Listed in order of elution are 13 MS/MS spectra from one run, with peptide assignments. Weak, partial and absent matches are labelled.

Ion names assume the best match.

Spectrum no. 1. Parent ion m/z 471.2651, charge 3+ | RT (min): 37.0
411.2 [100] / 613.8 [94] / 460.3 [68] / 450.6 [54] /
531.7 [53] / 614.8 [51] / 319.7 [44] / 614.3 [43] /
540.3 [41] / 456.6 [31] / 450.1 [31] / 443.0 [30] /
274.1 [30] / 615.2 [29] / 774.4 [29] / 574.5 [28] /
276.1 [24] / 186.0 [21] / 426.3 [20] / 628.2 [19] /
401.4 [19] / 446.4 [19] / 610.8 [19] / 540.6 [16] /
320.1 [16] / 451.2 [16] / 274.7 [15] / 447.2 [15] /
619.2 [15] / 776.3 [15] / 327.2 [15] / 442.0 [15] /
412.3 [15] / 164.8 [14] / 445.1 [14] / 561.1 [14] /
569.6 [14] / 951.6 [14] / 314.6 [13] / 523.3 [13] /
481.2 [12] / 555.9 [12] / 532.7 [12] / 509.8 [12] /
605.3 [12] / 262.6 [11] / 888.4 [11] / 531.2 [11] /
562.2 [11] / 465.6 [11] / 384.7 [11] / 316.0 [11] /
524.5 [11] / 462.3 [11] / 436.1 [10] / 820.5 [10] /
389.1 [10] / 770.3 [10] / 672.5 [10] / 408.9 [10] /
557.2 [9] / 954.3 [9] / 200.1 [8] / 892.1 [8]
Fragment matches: 274.1 is y2 +VR, 411.2 is y3 +H, 262.6 is y4(2+) +I, 319.7 is y5(2+) +N, 384.7 is y6(2+) +E, 540.3 is y9(2+) +QLA, 613.8 is y10(2+) +F, 186.0 is b1 +[+57.0215]-K, 774.4 is b6, 888.4 is b7 +N, 445.1 is b7(2+), 569.6 is b9(2+) +IH, 619.2 is b10(2+) +V, 316.0 is b2-NH3, 557.2 is b4-NH3, 412.3 is y3 isotope
ID: [+57.0215]-KFQLAENIHVR (confidence 0.85)
Elemental formula: C63H102N20O17
Precursor error: +0.2 ppm
Intensity explained: 34%
Observed mass: 1410.773 Da

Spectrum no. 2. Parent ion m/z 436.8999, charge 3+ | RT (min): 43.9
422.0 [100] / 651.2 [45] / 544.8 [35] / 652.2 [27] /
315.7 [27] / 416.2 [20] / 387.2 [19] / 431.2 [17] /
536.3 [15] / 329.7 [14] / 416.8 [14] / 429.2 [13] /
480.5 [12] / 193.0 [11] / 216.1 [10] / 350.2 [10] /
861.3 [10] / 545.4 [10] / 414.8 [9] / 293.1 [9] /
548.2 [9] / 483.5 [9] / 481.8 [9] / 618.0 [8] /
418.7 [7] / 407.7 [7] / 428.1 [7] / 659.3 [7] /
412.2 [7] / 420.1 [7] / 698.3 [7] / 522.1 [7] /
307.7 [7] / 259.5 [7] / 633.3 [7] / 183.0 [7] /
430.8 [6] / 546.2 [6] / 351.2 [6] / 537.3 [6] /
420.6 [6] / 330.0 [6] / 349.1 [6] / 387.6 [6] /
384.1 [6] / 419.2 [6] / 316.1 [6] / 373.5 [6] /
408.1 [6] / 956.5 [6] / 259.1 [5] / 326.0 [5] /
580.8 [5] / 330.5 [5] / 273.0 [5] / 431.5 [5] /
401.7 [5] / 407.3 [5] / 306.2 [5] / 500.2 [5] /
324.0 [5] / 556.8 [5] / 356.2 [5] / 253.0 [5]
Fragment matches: 407.3 is y3 +YPK, 536.3 is y4 +E, 651.2 is y5 +D, 861.3 is y7 +PL, 544.8 is y9(2+) +KV, 349.1 is b2 +[+57.0215]-YK, 329.7 is b5(2+) +VPL, 387.2 is b6(2+) +D, 193.0 is a1, 537.3 is y4 isotope
ID: [+57.0215]-YKVPLDEYPK (confidence 0.85)
Elemental formula: C62H93N13O18
Precursor error: +1.3 ppm
Intensity explained: 24%
Observed mass: 1307.678 Da

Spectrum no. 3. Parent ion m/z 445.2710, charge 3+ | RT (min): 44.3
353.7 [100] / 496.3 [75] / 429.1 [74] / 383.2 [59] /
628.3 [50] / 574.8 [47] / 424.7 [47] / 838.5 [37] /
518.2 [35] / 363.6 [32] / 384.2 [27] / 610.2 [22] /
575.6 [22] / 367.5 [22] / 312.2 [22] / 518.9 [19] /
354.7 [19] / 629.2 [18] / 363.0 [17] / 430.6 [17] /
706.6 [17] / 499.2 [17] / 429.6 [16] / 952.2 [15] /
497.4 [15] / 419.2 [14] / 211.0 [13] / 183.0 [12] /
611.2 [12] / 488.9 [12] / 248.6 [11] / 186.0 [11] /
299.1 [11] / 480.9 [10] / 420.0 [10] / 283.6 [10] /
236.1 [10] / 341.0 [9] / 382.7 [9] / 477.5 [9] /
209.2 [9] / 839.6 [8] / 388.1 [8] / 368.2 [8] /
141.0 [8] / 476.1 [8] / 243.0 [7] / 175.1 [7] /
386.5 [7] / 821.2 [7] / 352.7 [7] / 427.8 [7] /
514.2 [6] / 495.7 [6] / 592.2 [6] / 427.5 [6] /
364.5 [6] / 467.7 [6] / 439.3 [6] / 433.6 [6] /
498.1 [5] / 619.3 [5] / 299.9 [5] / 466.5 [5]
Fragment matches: 175.1 is y1 +R, 312.2 is y2 +H, 383.2 is y3 +A, 496.3 is y4 +I, 248.6 is y4(2+), 353.7 is y6(2+) +PL, 518.2 is y9(2+) +SLE, 574.8 is y10(2+) +L, 186.0 is b1 +[+57.0215]-K, 299.1 is b2 +L, 499.2 is b4 +SL, 628.3 is b5 +E, 363.6 is b6(2+) +P, 838.5 is b7 +L, 368.2 is b3-H2O, 439.3 is prec-H2O(3+), 497.4 is y4 isotope, 629.2 is b5 isotope, 839.6 is b7 isotope
ID: [+57.0215]-KLSLEPLIAHR (confidence 0.85); alternatively K[+57.0215]LSLEPLIAHR (confidence 0.05)
Elemental formula: C60H104N18O16
Precursor error: +2.5 ppm
Intensity explained: 49%
Observed mass: 1332.791 Da

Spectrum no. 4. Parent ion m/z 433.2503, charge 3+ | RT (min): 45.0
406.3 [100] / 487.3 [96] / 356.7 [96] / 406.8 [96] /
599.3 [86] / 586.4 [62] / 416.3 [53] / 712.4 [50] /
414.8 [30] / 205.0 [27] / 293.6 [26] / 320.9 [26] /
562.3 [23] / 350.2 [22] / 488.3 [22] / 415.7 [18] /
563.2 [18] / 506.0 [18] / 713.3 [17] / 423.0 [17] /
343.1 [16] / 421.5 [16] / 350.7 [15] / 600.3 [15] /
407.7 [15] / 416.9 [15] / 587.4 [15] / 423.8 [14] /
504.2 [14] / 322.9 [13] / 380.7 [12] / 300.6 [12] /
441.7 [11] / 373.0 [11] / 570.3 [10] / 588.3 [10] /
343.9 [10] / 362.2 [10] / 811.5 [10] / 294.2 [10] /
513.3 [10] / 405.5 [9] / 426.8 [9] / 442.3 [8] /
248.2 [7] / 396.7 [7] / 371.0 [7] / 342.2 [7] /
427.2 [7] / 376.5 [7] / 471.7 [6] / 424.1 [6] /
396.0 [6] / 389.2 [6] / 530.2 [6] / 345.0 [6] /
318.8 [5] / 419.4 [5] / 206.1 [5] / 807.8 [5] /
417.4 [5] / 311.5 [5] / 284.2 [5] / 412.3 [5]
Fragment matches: no ion series assigned
ID: unknown
Observed mass: 1296.729 Da

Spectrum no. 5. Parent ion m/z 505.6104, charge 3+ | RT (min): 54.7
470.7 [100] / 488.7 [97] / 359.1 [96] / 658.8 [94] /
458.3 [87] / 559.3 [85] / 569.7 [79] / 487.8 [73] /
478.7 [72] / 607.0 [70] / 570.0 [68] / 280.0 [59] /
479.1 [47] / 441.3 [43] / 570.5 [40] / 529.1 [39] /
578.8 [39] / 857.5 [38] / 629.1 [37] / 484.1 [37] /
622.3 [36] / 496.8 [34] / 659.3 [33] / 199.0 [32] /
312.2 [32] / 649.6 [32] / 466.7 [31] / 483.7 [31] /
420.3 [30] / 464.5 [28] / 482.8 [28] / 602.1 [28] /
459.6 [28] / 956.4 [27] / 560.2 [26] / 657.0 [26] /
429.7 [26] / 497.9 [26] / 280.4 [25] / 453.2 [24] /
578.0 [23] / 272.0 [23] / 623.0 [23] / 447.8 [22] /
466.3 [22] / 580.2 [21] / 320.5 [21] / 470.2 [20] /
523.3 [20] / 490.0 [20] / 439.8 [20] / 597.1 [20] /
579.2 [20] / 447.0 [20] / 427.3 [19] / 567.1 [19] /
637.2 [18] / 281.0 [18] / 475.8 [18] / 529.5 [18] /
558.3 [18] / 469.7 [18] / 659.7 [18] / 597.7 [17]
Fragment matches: 272.0 is y2 +PR, 359.1 is y3 +S, 458.3 is y4 +V, 559.3 is y5 +T, 280.4 is y5(2+), 523.3 is y10(2+), 567.1 is y11(2+) +S, 658.8 is y13(2+) +LA, 199.0 is b2 +VV, 312.2 is b3 +L, 857.5 is b9, 429.7 is b9(2+), 956.4 is b10 +V, 478.7 is b10(2+), 529.1 is b11(2+) +T, 578.8 is b12(2+) +V, 622.3 is b13(2+) +S, 420.3 is b9-H2O(2+), 570.0 is b12-H2O(2+), 560.2 is y5 isotope
ID: VVLASN[+0.9840]GSQVTVSPR (confidence 0.60); alternatively VVLASNGSQ[+0.9840]VTVSPR (confidence 0.35)
Observed mass: 1513.809 Da

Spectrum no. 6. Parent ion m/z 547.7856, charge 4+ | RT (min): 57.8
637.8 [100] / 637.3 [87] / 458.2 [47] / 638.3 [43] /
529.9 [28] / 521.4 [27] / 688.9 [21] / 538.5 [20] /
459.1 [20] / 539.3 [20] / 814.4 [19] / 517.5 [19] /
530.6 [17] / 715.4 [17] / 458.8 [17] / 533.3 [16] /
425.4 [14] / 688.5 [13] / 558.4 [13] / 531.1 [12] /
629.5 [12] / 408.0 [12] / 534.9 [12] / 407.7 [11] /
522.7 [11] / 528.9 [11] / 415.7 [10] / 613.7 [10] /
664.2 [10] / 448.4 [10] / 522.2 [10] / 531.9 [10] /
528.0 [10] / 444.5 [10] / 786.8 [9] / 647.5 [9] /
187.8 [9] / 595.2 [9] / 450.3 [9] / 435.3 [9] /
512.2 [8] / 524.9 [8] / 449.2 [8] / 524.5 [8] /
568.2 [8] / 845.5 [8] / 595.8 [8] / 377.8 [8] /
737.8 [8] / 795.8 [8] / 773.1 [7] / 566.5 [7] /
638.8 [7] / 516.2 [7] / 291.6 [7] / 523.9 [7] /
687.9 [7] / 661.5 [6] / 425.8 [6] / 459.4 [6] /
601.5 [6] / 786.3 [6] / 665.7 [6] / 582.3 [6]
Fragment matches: 521.4 is b8(2+), 637.3 is b10(2+) +AC[+57.0215], 715.4 is b11(2+) +R[+0.9840]
ID: DRQLTLWQAC[+57.0215]R[+0.9840]ELLQEK (confidence 0.70)
Observed mass: 2187.113 Da

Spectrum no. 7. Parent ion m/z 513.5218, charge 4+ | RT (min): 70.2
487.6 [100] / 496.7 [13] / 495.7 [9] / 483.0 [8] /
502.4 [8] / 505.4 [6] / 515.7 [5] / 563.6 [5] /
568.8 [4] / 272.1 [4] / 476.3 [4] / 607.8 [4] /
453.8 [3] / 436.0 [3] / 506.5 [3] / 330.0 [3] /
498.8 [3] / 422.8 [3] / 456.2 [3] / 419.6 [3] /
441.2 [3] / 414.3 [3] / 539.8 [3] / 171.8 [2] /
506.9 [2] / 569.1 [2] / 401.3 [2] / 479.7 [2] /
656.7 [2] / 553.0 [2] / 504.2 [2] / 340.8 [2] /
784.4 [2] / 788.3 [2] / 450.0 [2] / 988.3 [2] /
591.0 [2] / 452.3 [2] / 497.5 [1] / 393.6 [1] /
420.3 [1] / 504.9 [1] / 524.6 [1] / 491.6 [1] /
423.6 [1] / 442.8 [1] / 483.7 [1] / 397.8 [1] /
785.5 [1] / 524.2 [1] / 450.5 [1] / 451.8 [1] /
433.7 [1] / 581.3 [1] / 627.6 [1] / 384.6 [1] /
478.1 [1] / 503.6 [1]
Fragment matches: no ion series assigned
ID: none found
Observed mass: 2050.058 Da

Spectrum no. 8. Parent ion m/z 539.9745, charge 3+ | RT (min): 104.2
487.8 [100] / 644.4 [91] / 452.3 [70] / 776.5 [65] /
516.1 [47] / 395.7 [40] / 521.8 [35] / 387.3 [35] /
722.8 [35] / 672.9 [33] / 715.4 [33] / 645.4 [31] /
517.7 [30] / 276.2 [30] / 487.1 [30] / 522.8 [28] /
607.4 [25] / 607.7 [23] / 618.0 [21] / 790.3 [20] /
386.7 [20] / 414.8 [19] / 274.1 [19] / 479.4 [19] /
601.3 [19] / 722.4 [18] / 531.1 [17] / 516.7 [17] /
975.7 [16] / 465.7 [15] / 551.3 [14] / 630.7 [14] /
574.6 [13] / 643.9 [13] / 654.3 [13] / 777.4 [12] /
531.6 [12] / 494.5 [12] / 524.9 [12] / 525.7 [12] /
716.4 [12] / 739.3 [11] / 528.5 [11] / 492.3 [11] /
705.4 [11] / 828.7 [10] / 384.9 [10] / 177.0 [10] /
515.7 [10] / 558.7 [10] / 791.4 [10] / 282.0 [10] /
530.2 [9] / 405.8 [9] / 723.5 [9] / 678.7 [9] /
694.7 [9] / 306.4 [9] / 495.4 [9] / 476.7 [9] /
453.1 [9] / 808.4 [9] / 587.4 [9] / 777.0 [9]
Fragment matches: 274.1 is y2 +VR, 387.3 is y3 +I, 587.4 is y5 +SI, 644.4 is y6 +G, 715.4 is y7 +A, 414.8 is y8(2+) +L, 601.3 is y12(2+), 790.3 is b7, 395.7 is b7(2+), 452.3 is b8(2+) +L, 487.8 is b9(2+) +A, 516.1 is b10(2+) +G, 672.9 is b13(2+) +SII, 722.8 is b14(2+) +V, 386.7 is b7-H2O(2+), 607.4 is b12-H2O(2+), 645.4 is y6 isotope, 716.4 is y7 isotope, 791.4 is b7 isotope
ID: [+57.0215]-RFGGESVLAGSIIVR (confidence 0.65)
Observed mass: 1616.902 Da

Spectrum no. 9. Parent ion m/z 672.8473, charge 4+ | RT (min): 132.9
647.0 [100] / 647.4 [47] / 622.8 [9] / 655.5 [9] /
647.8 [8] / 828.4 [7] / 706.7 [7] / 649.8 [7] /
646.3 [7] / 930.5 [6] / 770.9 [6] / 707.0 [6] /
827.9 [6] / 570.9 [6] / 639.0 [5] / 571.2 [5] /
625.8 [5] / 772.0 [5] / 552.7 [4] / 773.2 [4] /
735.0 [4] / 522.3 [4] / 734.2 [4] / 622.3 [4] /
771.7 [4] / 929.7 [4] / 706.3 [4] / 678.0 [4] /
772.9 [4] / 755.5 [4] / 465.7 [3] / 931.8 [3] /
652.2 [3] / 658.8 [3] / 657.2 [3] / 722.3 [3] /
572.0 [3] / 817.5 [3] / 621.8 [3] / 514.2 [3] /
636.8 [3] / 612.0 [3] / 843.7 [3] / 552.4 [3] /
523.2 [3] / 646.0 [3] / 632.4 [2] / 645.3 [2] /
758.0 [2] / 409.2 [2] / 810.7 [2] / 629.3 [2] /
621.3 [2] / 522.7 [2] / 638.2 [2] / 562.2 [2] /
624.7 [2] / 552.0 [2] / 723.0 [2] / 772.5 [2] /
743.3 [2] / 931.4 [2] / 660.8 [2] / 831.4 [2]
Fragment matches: no ion series assigned
ID: unassigned
Observed mass: 2687.360 Da

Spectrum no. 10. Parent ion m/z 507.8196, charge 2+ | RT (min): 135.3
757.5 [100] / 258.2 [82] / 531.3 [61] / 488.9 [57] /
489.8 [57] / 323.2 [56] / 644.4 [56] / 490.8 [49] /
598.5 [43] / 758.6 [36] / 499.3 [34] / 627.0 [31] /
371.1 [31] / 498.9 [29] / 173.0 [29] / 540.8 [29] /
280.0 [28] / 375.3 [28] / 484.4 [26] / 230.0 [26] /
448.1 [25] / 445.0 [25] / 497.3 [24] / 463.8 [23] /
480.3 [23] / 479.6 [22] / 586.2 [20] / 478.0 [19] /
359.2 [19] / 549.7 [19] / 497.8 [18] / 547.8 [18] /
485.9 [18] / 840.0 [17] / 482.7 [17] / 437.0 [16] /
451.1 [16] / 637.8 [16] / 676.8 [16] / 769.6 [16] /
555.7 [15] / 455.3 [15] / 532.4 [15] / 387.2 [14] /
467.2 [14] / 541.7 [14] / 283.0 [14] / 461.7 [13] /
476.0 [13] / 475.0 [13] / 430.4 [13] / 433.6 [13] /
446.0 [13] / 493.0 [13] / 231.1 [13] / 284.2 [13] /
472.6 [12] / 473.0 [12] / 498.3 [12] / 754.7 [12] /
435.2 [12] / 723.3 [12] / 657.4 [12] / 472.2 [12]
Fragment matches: 359.2 is y3 +LAR, 430.4 is y4 +A, 531.3 is y5 +T, 644.4 is y6 +L, 757.5 is y7 +L, 258.2 is b2 +[+57.0215]-SI, 371.1 is b3 +L, 484.4 is b4 +L, 769.6 is b7 +TAL, 499.3 is prec-H2O(2+), 532.4 is y5 isotope, 758.6 is y7 isotope
ID: [+57.0215]-SILLTALAR (confidence 0.55)
Observed mass: 1013.625 Da

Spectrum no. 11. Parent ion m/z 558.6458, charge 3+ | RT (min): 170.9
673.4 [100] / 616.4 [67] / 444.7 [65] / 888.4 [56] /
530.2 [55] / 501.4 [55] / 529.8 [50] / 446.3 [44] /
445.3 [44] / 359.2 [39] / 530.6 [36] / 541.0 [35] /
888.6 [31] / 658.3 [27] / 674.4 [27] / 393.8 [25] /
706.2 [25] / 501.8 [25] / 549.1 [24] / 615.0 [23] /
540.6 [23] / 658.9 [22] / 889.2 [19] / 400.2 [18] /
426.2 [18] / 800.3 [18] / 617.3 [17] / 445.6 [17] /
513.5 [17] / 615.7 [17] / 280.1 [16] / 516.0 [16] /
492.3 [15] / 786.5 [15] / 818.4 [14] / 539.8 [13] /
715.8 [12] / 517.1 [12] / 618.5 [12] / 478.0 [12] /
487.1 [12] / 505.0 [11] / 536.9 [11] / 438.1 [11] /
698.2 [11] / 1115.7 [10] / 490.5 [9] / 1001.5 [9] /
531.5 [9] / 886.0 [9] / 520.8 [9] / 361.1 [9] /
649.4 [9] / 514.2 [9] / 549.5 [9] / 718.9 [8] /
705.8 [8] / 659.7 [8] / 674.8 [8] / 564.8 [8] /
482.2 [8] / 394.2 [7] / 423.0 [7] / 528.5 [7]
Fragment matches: 359.2 is y3 +LAR, 446.3 is y4 +S, 616.4 is y6 +GI, 673.4 is y7 +G, 786.5 is y8 +I, 393.8 is y8(2+), 888.4 is b8, 444.7 is b8(2+), 1001.5 is b9 +I, 501.4 is b9(2+), 530.2 is b10(2+) +G, 1115.7 is b11 +G, 615.0 is b12(2+) +I, 549.5 is b11-H2O(2+), 649.4 is b13-H2O(2+), 492.3 is a4 or b9-H2O(2+), 674.4 is y7 isotope
ID: [+57.0215]-LADYPTVAIGGISLAR (confidence 0.60)
Observed mass: 1672.916 Da

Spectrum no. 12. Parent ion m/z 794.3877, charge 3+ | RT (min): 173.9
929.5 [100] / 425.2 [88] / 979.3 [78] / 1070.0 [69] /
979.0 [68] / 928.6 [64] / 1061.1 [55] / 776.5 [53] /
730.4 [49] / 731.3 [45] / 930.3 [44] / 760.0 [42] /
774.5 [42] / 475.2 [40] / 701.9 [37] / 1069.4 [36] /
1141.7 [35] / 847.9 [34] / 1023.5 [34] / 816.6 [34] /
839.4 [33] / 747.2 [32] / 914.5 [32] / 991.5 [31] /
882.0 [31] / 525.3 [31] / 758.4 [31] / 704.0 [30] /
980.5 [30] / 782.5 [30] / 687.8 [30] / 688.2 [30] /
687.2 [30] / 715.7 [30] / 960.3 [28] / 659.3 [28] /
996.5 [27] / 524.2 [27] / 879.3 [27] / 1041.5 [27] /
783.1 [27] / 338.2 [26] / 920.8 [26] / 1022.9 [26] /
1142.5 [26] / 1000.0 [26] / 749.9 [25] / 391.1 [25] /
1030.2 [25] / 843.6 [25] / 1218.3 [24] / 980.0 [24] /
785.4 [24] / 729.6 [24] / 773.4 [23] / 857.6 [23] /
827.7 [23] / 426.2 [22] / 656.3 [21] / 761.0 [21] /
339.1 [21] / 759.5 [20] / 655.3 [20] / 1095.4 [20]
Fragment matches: 338.2 is y2 +YR, 425.2 is y3 +S, 524.2 is y4 +V, 687.2 is y5 +Y, 928.6 is y7 +LQ, 701.9 is y12(2+), 996.5 is y17(2+), 1069.4 is y18(2+) +F, 391.1 is b3 +[+57.0215]-SVF, 847.9 is b15(2+), 929.5 is b16(2+) +Y, 979.0 is b17(2+) +V, 1022.9 is b18(2+) +S, 426.2 is y3 isotope
ID: [+57.0215]-SVFPIQSYSGNSELQYVSYR (confidence 0.75)
Observed mass: 2380.141 Da

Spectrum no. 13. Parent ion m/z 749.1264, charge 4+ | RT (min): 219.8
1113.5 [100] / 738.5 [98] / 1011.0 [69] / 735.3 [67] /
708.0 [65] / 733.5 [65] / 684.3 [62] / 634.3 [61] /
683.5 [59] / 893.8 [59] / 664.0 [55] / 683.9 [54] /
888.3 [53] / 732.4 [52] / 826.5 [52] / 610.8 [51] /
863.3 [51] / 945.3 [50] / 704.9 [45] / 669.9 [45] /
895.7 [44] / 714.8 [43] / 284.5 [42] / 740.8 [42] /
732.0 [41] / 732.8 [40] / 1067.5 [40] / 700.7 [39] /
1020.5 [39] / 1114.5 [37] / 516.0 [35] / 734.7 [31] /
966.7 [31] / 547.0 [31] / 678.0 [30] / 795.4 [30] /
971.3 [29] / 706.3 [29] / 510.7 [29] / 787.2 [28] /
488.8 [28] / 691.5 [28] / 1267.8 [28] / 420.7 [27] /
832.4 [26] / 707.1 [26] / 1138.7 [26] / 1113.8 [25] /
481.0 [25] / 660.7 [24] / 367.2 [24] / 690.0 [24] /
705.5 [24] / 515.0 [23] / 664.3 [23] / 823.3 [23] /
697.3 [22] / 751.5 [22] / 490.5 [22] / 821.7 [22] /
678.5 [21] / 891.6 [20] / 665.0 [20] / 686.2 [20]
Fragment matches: no ion series assigned
ID: no confident match
Observed mass: 2992.476 Da

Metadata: Sampled organism(s): Escherichia coli. Recorded for this sample: material: cells. Proteolysis was carried out with trypsin. Instrument: LTQ Orbitrap Elite. The fragment scans are low resolution (about ±0.5 m/z).